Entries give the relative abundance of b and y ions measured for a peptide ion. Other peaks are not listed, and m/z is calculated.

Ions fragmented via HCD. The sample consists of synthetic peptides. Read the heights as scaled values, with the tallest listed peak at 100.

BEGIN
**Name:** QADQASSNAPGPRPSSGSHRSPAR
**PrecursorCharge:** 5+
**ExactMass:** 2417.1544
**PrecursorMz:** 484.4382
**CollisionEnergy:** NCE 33
mass/charge	Abundance	ion
175.119	4	y1+
200.103	1	b2+
315.130	5	b3+
343.209	1	y3+
430.241	1	y4+
443.188	9	b4+
464.580	5	y13+++
483.587	15	y14+++
514.226	5	b5+
515.938	100	y15+++
539.617	13	y16+++
569.789	3	y11++
577.631	16	y17+++
606.642	20	y18+++
635.653	10	y19+++
659.332	2	y20+++
802.333	2	b8+
END

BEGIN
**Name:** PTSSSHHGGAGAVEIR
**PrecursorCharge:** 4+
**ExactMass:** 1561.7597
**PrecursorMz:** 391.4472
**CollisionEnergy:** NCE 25
mass/charge	Abundance	ion
175.119	12	y1+
199.108	7	b2+
258.661	13	y4++
283.460	2	b9+++
286.140	1	b3+
288.203	42	y2+
307.139	1	b10+++
326.146	4	b11+++
367.664	3	b7++
373.172	1	b4+
396.175	2	b8++
417.246	100	y3+
424.686	8	b9++
460.204	10	b5+
460.204	10	b10++
488.715	89	b11++
516.314	25	y4+
524.234	90	b12++
573.768	4	b13++
587.351	2	y5+
597.263	2	b6+
638.289	1	b14++
644.373	1	y6+
734.322	2	b7+
976.423	2	b11+
1047.460	2	b12+
END

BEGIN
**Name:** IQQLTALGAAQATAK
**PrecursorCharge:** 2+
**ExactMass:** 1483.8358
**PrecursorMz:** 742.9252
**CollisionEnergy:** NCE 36
mass/charge	Abundance	ion
147.113	9	y1+
218.150	10	y2+
242.150	100	b2+
319.198	21	y3+
370.208	51	b3+
390.235	26	y4+
415.740	1	y9++
518.293	17	y5+
584.340	2	b5+
589.330	23	y6+
655.377	3	b6+
660.367	11	y7+
717.389	53	y8+
825.483	1	b8+
830.473	26	y9+
901.510	20	y10+
1002.558	28	y11+
1115.642	12	y12+
1243.700	6	y13+
END